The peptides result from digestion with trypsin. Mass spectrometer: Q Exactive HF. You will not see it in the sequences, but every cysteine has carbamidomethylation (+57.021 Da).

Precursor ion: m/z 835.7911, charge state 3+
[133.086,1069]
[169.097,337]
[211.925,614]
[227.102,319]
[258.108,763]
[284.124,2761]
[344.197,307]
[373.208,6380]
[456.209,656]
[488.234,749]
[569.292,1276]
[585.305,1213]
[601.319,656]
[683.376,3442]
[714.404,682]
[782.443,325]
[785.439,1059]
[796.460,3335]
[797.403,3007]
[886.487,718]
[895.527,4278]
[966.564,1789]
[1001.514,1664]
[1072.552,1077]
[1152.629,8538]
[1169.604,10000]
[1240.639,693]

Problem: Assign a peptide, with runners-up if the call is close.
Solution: LPEPFVLVAADLAPADTALLDPEK (99%)

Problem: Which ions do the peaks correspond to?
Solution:
mz,ion
169.097,internal AP
227.102,internal PE
258.108,internal AAD
284.124,internal PAD
344.197,internal PFV
373.208,y(3)
456.209,internal PADTA
488.234,y(4)
569.292,internal PADTAL
585.305,y(11)^2
601.319,y(5)
683.376,b(6)
714.404,y(6)
785.439,y(7)
796.460,b(7)
797.403,y(16)-NH3^2
886.487,y(8)
895.527,b(8)
966.564,b(9)
1001.514,y(9)
1072.552,y(10)
1152.629,b(11)
1169.604,y(11)
1240.639,y(12)